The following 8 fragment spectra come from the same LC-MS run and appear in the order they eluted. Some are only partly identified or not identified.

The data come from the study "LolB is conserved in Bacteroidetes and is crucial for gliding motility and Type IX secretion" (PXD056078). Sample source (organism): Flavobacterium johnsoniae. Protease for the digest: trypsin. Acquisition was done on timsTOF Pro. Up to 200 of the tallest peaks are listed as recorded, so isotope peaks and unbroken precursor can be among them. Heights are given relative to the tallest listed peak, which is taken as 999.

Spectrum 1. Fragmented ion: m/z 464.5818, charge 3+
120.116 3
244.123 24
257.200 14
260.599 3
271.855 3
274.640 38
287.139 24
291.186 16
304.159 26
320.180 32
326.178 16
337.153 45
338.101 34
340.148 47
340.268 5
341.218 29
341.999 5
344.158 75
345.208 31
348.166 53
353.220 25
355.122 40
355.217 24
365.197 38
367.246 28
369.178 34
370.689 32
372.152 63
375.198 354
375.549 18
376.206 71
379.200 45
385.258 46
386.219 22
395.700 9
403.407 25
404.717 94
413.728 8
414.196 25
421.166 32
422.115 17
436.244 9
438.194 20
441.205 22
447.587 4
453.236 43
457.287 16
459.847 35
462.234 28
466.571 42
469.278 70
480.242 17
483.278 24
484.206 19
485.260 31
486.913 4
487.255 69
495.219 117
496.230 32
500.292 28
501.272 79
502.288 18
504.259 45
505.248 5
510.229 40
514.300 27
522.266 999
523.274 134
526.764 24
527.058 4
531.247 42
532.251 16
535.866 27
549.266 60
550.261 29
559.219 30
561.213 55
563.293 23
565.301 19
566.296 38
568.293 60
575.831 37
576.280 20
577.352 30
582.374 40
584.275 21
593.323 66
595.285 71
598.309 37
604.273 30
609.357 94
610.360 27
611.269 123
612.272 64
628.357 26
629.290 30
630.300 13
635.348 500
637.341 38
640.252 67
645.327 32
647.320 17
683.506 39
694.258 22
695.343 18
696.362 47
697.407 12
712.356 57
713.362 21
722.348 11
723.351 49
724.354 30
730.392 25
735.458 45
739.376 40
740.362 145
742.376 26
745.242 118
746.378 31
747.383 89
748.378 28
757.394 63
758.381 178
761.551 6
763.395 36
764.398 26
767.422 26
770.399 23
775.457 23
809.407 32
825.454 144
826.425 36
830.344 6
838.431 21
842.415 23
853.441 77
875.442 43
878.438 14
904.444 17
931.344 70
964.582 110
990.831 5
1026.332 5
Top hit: KKQENELFAER [very strong]
Formula: C60H98N18O20
Precursor mass error: +2.2 ppm
Intensity explained: 38%
Order not fixed by the main ion series: N5-E6, E10-R11
Assignments:
m/z 257.200: b2+
m/z 287.139: y2-NH3+
m/z 304.159: y2+
m/z 367.246: b3-H2O+
m/z 370.689: b6-NH3++
m/z 372.152: internal QEN
m/z 375.198: y3+
m/z 379.200: b6++
m/z 385.258: b3+
m/z 504.259: y4-H2O+
m/z 505.248: y4-NH3+
m/z 514.300: b4+
m/z 522.266: y4+
m/z 523.274: y4+ M+1
m/z 635.348: y5+
m/z 739.376: b6-H2O+
m/z 740.362: b6-NH3+
m/z 746.378: y6-H2O+
m/z 757.394: b6+
m/z 853.441: b7-NH3+
m/z 878.438: y7+

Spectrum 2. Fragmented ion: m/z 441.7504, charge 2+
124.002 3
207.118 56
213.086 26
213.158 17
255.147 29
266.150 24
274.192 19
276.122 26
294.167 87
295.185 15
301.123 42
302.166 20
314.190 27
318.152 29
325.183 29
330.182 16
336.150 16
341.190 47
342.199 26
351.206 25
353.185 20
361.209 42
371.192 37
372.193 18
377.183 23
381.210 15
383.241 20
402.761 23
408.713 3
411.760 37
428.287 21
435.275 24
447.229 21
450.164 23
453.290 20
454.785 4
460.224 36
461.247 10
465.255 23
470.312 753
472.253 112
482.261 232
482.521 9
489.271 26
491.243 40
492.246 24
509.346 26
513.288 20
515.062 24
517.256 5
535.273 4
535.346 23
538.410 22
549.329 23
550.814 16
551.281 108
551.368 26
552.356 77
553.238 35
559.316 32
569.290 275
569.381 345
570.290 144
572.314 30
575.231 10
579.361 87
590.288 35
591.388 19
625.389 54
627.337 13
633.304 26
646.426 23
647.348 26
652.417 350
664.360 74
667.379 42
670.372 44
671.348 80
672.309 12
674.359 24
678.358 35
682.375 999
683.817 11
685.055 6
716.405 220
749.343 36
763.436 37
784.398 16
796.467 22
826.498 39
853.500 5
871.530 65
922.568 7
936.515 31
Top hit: SLLSTSFK [very strong]
Formula: C40H67N9O13
Precursor mass error: +0.5 ppm
Intensity explained: 31%
Source protein: Glucosylceramidase (SAMN05444388_101371, A0A1M5GEM5)
Residues: 437-444
Order not fixed by the main ion series: S1-L2, S6-K8
Assignments:
m/z 381.210: y3+
m/z 482.261: y4+
m/z 551.281: y5-H2O+
m/z 569.290: y5+
m/z 570.290: y5+ M+1
m/z 664.360: y6-H2O+
m/z 682.375: y6+

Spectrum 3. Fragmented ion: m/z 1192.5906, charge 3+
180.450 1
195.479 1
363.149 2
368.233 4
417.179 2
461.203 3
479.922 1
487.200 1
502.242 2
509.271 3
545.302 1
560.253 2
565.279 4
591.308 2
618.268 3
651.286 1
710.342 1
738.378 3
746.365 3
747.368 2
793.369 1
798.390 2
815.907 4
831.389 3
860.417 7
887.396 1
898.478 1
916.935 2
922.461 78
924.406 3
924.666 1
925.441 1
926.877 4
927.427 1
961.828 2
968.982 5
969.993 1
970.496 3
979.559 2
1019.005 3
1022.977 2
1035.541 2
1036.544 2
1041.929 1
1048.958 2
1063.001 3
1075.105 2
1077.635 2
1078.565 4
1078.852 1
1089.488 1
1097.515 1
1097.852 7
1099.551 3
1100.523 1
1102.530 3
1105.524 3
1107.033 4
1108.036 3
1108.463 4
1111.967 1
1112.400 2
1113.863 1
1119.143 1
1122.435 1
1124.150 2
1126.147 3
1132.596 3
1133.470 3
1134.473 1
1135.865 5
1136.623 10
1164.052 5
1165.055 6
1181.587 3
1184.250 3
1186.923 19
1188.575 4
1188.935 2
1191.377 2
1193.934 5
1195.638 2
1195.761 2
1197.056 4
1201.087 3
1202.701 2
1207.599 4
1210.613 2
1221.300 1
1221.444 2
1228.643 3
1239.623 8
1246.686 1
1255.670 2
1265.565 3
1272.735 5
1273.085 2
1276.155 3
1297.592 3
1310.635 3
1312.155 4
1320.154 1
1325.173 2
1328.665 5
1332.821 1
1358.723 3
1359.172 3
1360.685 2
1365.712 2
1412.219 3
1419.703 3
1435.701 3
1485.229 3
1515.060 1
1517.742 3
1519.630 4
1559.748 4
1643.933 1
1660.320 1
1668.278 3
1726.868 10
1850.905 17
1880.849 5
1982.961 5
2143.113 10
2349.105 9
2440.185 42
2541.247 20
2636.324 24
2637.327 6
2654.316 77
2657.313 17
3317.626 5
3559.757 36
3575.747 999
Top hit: TALSATNSNPAAKPSEVSPGTC[Carbamidomethyl]ANITIPSETTYPK [weak]
Assignments:
m/z 509.271: y9-H2O++
m/z 545.302: b6+
m/z 738.378: y6+
m/z 746.365: b8+
m/z 747.368: b8+ M+1
m/z 860.417: b9+
m/z 916.935: y17-NH3++
m/z 922.461: y8+
m/z 968.982: y18++
m/z 1035.541: y9+
m/z 1036.544: y9+ M+1
m/z 1063.001: b22-NH3++
m/z 1099.551: b12+
m/z 1107.033: b23++
m/z 1164.052: b24++
m/z 1186.923: prec-NH3+++
m/z 1210.613: b13-NH3+
m/z 1419.703: b29++
m/z 1726.868: b18+
m/z 2440.185: b25+
m/z 2541.247: b26+
m/z 2636.324: b27-H2O+
m/z 2637.327: b27-H2O+ M+1
m/z 2654.316: b27+
m/z 3575.747: prec+

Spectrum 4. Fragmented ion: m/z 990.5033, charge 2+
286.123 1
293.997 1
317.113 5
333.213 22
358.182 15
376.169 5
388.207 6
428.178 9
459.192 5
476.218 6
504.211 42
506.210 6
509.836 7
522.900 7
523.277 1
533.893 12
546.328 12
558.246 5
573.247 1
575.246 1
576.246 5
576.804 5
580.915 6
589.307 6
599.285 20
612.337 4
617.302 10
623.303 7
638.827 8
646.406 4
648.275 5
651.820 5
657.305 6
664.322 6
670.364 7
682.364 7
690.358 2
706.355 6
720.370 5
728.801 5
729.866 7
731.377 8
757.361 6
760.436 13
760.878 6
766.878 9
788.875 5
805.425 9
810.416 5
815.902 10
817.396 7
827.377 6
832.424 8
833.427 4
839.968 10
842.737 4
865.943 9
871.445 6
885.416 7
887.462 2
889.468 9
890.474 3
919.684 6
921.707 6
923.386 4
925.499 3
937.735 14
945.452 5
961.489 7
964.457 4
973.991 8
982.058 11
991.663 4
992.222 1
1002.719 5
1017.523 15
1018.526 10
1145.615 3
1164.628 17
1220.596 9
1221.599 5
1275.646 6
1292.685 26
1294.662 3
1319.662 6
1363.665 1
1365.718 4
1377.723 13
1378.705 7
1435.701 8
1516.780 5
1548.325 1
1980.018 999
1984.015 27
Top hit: MTAAEIAQFKEDVNVVSK [strong]
Formula: C86H142N22O29S
Precursor mass error: -5.7 ppm
Intensity explained: 72%
Source protein: Outer membrane lipoprotein carrier protein (SAMN05444388_101862, A0A1M5HHD4)
Residues: 23-40
Order not fixed by the main ion series: M1-E5, F9-K10, D12-V13, N14-V15, V16-K18
Assignments:
m/z 286.123: b3-H2O+
m/z 333.213: y3+
m/z 476.218: a5+
m/z 504.211: b5+
m/z 546.328: y5+
m/z 599.285: b6-H2O+
m/z 617.302: b6+
m/z 682.364: y12++
m/z 815.902: b15-NH3++
m/z 865.943: y16-NH3++
m/z 871.445: y8-H2O+
m/z 889.468: y8+
m/z 890.474: y8+ M+1
m/z 945.452: b9-H2O+
m/z 1164.628: y10+
m/z 1220.596: b11+
m/z 1221.599: b11+ M+1
m/z 1275.646: y11-NH3+
m/z 1292.685: y11+
m/z 1980.018: prec+

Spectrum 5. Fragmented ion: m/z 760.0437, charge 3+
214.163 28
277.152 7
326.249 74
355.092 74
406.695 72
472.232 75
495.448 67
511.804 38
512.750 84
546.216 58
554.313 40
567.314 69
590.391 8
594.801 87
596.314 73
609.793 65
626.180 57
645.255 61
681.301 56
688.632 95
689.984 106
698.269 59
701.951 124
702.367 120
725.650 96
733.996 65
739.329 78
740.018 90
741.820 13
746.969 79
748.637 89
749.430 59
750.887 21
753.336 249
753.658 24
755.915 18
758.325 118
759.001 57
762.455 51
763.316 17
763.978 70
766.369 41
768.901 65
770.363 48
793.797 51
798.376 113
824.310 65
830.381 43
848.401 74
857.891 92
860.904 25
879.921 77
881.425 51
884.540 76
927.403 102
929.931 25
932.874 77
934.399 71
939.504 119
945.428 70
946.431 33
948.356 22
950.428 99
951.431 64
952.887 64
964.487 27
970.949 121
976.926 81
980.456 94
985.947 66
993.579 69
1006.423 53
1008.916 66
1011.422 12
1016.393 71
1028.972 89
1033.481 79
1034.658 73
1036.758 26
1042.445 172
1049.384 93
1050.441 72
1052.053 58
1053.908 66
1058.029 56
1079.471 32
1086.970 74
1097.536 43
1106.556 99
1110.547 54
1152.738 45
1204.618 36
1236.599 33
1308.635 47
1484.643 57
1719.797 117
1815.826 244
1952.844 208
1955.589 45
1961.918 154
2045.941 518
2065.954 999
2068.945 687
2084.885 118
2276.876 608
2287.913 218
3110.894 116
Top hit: VILFSPHPDDDVISM[Oxidation]GGTFSK [strong]
Formula: C102H156N24O33S
Precursor mass error: +4.6 ppm
Intensity explained: 18%
Source protein: Glucosamine-6-phosphate deaminase (nagB, A0A1M5IBR7)
Residues: 395-415
Order not fixed by the main ion series: V1-I2, F4-H7, P8-D11, S14-M15, G16-K21
Assignments:
m/z 326.249: b3+
m/z 472.232: y9++
m/z 512.750: y10-H2O++
m/z 596.314: y6+
m/z 609.793: b11-H2O++
m/z 766.369: y8-CH4SO+
m/z 830.381: y8+
m/z 976.926: y18++
m/z 1033.481: y19++
m/z 1236.599: b11+
m/z 1484.643: y14+
m/z 1952.844: y18+
m/z 2065.954: y19+

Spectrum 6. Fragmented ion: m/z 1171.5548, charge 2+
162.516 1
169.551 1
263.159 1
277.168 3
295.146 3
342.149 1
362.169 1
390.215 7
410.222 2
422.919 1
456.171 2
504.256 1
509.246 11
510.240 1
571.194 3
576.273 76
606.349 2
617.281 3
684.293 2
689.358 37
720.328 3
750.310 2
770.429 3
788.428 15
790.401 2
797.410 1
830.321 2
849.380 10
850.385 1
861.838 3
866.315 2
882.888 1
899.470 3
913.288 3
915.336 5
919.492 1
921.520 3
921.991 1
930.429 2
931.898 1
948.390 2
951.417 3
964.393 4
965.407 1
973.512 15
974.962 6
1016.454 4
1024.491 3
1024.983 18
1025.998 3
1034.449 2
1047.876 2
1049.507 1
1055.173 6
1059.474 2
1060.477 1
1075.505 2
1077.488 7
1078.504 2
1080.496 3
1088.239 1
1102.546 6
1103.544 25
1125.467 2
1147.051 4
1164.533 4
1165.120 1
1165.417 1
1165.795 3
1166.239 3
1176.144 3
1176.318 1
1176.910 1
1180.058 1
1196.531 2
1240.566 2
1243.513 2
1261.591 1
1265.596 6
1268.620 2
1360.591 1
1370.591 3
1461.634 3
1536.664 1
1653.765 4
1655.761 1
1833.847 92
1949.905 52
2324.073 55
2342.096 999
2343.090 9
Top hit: FFVDPNEDIYEGQVIGENTR [strong]
Formula: C104H152N26O36
Precursor mass error: +3.8 ppm
Intensity explained: 83%
Source protein: Large ribosomal subunit assembly factor BipA (bipA, A0A1M5JGF5)
Residues: 506-525
Order not fixed by the main ion series: P5-N6, G12-Q13, G16-E17, N18-R20
Assignments:
m/z 295.146: b2+
m/z 390.215: y3+
m/z 509.246: b4+
m/z 576.273: y5+
m/z 689.358: y6+
m/z 720.328: b6+
m/z 770.429: y7-H2O+
m/z 788.428: y7+
m/z 849.380: b7+
m/z 850.385: b7+ M+1
m/z 899.470: y8-NH3+
m/z 964.393: b8+
m/z 973.512: y9+
m/z 974.962: y17++
m/z 1024.491: y18++
m/z 1059.474: b9-H2O+
m/z 1060.477: b9-H2O+ M+1
m/z 1077.488: b9+
m/z 1102.546: y10+
m/z 1240.566: b10+
m/z 1265.596: y11+
m/z 1536.664: b13-H2O+
m/z 1653.765: b14+
m/z 1833.847: y16+
m/z 2342.096: prec+
m/z 2343.090: prec+ M+1

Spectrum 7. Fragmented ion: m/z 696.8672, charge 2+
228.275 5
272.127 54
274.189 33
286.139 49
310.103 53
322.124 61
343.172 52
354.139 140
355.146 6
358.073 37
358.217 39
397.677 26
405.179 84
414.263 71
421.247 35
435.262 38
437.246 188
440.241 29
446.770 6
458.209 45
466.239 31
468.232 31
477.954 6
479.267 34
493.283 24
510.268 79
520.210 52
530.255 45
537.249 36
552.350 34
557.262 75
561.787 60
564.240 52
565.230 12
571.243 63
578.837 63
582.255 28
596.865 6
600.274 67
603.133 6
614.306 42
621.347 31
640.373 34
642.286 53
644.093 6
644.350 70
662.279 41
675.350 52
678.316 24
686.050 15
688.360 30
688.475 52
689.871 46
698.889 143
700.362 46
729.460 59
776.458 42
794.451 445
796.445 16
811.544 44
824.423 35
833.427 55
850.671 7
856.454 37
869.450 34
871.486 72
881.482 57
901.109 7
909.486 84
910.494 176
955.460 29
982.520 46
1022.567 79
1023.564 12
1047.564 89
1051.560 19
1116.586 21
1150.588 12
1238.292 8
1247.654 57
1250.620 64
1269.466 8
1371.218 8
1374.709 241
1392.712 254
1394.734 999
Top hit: QNQLDPFLYVR [very strong]
Formula: C64H97N17O18
Precursor mass error: +0.1 ppm
Intensity explained: 21%
Order not fixed by the main ion series: Q1-Q3, P6-L8, V10-R11
Assignments:
m/z 274.189: y2+
m/z 343.172: a3+
m/z 354.139: b3-NH3+
m/z 355.146: b3-NH3+ M+1
m/z 437.246: y3+
m/z 466.239: b4-H2O+
m/z 582.255: b5-NH3+
m/z 678.316: b6-H2O+
m/z 688.360: prec-NH3++
m/z 794.451: y6+
m/z 909.486: y7+
m/z 1022.567: y8+
m/z 1023.564: y8+ M+1
m/z 1247.654: y10-NH3+

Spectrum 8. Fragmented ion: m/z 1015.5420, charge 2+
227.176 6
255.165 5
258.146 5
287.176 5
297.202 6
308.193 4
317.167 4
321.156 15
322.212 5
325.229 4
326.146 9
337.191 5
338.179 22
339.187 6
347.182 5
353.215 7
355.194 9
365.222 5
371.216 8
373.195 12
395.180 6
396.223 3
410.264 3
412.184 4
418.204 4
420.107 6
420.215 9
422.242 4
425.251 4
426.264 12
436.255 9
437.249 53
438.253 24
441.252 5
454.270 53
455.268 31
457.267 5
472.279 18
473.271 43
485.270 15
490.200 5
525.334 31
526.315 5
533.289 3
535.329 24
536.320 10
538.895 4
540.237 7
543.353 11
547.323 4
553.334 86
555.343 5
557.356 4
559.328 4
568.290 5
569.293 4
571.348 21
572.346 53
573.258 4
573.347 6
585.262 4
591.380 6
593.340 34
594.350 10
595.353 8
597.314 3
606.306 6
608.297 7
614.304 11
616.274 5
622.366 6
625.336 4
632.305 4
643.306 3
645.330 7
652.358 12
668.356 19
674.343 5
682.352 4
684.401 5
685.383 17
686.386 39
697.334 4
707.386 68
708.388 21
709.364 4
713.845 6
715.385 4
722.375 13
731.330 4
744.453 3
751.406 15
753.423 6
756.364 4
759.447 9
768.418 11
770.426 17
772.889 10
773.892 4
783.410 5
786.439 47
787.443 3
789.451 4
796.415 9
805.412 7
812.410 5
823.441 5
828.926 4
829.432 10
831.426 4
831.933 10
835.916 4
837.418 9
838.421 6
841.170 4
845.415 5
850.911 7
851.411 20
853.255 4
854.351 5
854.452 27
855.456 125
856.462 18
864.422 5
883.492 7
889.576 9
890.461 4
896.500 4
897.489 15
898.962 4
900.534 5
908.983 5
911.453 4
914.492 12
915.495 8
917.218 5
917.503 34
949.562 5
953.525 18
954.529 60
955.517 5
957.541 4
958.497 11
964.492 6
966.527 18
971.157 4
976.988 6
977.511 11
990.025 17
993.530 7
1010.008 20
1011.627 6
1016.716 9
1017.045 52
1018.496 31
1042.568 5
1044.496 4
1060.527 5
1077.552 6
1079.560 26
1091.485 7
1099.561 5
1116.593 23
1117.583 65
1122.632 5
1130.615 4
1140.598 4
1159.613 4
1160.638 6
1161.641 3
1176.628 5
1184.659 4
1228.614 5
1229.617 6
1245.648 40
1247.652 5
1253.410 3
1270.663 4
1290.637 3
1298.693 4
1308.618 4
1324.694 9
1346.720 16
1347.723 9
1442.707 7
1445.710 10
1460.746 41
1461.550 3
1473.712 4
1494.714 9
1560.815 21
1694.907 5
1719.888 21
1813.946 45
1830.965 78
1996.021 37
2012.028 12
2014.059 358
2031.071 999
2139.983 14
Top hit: VTLGTVNTQYVFNGVVYR [very strong]
Formula: C93H144N24O27
Precursor mass error: +3.0 ppm
Intensity explained: 18%
Source protein: SusC/RagA family TonB-linked outer membrane protein (BKM63_08000, A0A1J7BVV5)
Residues: 644-661
Order not fixed by the main ion series: V1-T5, Y17-R18
Assignments:
m/z 321.156: y2-NH3+
m/z 338.179: y2+
m/z 353.215: b4-H2O+
m/z 437.249: y3+
m/z 438.253: y3+ M+1
m/z 454.270: b5-H2O+
m/z 472.279: b5+
m/z 536.320: y4+
m/z 543.353: a6+
m/z 553.334: b6-H2O+
m/z 571.348: b6+
m/z 593.340: y5+
m/z 614.304: y10-NH3++
m/z 668.356: b7-NH3+
m/z 685.383: b7+
m/z 707.386: y6+
m/z 708.388: y6+ M+1
m/z 768.418: b8-H2O+
m/z 786.439: b8+
m/z 787.443: b8+ M+1
m/z 837.418: y7-NH3+
m/z 838.421: y7-NH3+ M+1
m/z 854.452: y7+
m/z 896.500: b9-H2O+
m/z 914.492: b9+
m/z 915.495: b9+ M+1
m/z 953.525: y8+
m/z 1060.527: b10-NH3+
m/z 1077.552: b10+
m/z 1099.561: y9-NH3+
m/z 1116.593: y9+
m/z 1159.613: b11-NH3+
m/z 1176.628: b11+
m/z 1442.707: y12-NH3+